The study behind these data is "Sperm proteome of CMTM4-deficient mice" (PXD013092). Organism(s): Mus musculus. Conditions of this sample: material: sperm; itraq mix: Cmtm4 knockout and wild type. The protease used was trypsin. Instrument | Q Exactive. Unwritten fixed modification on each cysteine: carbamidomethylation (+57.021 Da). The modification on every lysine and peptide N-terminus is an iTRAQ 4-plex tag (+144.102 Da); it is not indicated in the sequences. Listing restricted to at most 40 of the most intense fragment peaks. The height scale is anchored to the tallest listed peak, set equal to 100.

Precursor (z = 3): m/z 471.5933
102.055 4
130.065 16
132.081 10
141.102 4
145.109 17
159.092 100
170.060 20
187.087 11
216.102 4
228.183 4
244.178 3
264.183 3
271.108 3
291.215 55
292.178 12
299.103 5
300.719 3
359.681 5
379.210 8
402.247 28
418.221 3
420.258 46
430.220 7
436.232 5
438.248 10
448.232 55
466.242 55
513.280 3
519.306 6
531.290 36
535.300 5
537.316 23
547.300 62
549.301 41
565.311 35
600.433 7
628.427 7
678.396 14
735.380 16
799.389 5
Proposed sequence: FSSVLWEEK
P(correct): 0.99
Modified residues: only the fixed ones
Molecular formula: C61[13C]6H101N13[15N]2O18
Calculated mass: 1411.7591 Da
Precursor error: -0.7 ppm
Intensity explained: 83%
Backbone bonds with an ion: 8 of 8
Organism: Mus musculus
Fragment assignments:
- 159.092: immonium W
- 547.300: b4-H2O+
- 448.232: b3-H2O+
- 466.242: b3+
- 291.215: y1+
- 420.258: y2+
- 549.301: y3+
- 531.290: y3-H2O+
- 565.311: b4+
- 402.247: y2-H2O+
- 537.316: a4+
- 145.109: tag ion
- 735.380: y4+
- 678.396: b5+
- 292.178: b1+
- 438.248: a3+
- 379.210: b2+
- 359.681: y4-NH3++
- 102.055: immonium E
- 264.183: a1+